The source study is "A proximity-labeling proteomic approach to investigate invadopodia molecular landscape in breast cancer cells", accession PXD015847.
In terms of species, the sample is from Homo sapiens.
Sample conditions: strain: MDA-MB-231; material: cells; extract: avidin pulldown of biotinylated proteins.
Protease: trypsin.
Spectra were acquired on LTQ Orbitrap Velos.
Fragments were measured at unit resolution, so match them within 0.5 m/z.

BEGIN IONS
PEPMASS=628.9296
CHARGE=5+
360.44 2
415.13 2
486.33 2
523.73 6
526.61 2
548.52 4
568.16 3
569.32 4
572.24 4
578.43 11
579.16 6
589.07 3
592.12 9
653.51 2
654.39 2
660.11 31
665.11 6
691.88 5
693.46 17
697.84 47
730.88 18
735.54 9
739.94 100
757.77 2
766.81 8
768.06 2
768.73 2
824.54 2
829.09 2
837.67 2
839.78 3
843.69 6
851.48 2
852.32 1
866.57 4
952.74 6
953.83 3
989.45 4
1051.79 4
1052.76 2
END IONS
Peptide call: GEWIKPGAIVIDC[Carbamidomethyl]GINYVPDDKKPN[Deamidated]GRK (35%)
Observed mass: 3139.612 Da
Matched peaks:
739.94 b14-H2O++
697.84 y18+++
660.11 y17+++
693.46 b6-H2O+
578.43 y10++
952.74 b9+
989.45 y17++
1051.79 b10+
839.78 b8+
953.83 b9+ isotope
526.61 b10++
1052.76 b10+ isotope